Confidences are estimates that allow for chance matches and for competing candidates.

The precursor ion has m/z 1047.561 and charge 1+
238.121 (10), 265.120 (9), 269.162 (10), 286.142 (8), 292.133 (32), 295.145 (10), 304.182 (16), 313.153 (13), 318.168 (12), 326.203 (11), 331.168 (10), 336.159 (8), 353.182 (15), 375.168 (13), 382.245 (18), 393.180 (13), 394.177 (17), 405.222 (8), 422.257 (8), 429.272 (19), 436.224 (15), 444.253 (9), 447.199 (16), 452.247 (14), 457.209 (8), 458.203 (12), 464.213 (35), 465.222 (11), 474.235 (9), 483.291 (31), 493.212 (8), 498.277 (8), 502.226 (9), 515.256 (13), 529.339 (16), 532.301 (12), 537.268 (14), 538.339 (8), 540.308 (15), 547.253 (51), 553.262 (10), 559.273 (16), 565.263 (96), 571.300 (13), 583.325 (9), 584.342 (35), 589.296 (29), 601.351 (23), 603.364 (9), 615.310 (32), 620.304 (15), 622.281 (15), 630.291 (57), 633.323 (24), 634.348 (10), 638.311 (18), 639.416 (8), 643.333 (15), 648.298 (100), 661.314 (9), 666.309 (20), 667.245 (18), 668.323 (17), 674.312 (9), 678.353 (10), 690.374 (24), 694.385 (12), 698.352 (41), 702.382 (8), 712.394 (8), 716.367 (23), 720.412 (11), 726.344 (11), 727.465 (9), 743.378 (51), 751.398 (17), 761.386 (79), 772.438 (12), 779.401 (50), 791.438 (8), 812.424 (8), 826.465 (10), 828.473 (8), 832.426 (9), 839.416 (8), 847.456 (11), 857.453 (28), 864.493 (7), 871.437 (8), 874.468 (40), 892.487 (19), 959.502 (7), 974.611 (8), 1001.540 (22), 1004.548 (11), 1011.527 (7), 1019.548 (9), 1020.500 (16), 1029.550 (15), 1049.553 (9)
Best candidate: ATYQTTLLH
ID confidence: 0.99
Calculated monoisotopic mass: 1046.5397 Da | Explained intensity: 45% | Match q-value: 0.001 | Protein: Islet cell autoantigen 1 (ICA1, Q05084) | Position in protein: 232-240 | Measured neutral mass: 1046.554 Da
Peak annotations: 269.162: y2+; 336.159: b3+; 375.168: internal TYQ-H2O; 382.245: y3+; 393.180: internal TYQ; 429.272: internal TTLL; 436.224: a4+; 444.253: internal QTTL; 447.199: b4-NH3+; 464.213: b4+; 465.222: b4+ 13C; 483.291: y4+; 537.268: a5+; 547.253: b5-H2O+; 565.263: b5+; 584.342: y5+; 638.311: a6+; 648.298: b6-H2O+; 666.309: b6+; 694.385: y6-H2O+; 712.394: y6+; 751.398: a7+; 761.386: b7-H2O+; 779.401: b7+; 857.453: y7-H2O+; 864.493: a8+; 874.468: b8-H2O+; 892.487: b8+; 959.502: y8-NH3+; 1029.550: parent-H2O+

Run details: Organism: Homo sapiens. Conditions of this sample: material: pancreatic islets; clinical group: non-diabetic donor; treatment: none (untreated); extract: HLA class I-bound peptides (W6/32 immunoprecipitation). The peptides were measured without protease digestion. Instrument used: timsTOF SCP.